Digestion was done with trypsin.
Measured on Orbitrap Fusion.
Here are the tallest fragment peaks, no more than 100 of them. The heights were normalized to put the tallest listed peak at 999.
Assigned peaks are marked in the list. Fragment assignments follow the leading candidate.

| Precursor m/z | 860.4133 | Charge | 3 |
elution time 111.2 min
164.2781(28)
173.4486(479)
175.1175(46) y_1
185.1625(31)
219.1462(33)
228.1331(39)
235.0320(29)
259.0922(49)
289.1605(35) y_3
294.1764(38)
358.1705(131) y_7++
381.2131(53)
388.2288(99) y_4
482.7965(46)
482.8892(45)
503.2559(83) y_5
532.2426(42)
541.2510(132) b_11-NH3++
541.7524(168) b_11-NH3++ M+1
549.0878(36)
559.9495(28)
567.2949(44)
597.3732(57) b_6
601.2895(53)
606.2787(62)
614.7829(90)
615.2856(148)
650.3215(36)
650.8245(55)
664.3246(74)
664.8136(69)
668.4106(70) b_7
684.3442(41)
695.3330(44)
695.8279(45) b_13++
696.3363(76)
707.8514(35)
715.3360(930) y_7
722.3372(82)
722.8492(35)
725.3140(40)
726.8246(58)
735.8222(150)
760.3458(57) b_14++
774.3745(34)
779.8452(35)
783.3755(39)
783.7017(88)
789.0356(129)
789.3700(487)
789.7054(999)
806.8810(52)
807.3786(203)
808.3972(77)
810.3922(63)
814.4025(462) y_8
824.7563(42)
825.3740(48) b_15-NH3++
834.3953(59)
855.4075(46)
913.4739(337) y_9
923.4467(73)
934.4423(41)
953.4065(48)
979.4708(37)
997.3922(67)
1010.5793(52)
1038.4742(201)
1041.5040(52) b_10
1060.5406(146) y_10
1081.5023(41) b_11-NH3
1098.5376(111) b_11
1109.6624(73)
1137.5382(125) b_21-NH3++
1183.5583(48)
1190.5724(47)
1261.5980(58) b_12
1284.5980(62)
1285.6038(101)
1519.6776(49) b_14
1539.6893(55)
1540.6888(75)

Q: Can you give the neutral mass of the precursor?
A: First m/z − 1.00728, then × 3: 2578.218 Da.

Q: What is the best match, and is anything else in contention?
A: GALKNLADEEGYEEFVVPDDVGGR
Confidence: 99%

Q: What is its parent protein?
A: Glucose-6-phosphate isomerase (pgi, A0ABV1D7W7, Enterocloster hominis), residues 185 to 208.

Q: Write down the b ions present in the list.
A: b6, b7, b10, b11, b12, b13 and b14.